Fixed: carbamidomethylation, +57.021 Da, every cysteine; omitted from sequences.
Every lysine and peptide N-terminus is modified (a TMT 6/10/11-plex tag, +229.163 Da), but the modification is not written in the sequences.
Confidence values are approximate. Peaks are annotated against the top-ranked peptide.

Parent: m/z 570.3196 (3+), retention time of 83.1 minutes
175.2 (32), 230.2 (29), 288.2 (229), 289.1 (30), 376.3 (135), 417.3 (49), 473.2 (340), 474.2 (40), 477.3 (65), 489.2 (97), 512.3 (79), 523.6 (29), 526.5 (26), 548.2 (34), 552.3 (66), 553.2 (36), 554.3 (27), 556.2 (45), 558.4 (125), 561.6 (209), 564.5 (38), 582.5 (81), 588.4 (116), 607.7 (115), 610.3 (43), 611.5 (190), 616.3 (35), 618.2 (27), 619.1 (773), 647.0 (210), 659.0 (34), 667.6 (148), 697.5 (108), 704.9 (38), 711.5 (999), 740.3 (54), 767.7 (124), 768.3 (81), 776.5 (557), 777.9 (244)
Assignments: y1 +R = 175.2 | y2 +L = 288.2 | y3 +E = 417.3 | y7++ = 619.1 | y9++ +GD = 704.9 | b3 +AGD = 473.2 | b6++ +WFK = 582.5 | b7++ +E = 647.0 | b8++ +E = 711.5 | b9++ +L = 767.7 | y8-H2O++ = 667.6 | precursor-H2O+++ = 564.5 | b3 13C = 474.2
Best candidate: AGDWFKEELR (99%)
Mods: only the fixed ones; Error: +1.2 ppm; Intensity explained: 54%; Backbone bonds with an ion: 6 of 9; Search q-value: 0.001; Observed mass: 1707.937 Da

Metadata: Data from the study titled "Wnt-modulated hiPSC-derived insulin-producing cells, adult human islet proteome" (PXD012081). The sample derives from Homo sapiens. Conditions of this sample: run type: fraction series; material: hiPSC-derived pancreatic endocrine cells and adult pancreatic islets (mixed in TMT pool); extract: basic pH reversed-phase peptide fraction. The protein sample was treated with trypsin for digestion. The fragmentation method was CID, and the measurements were made on Orbitrap Fusion. Fragments were measured at unit resolution, so match them within 0.5 m/z.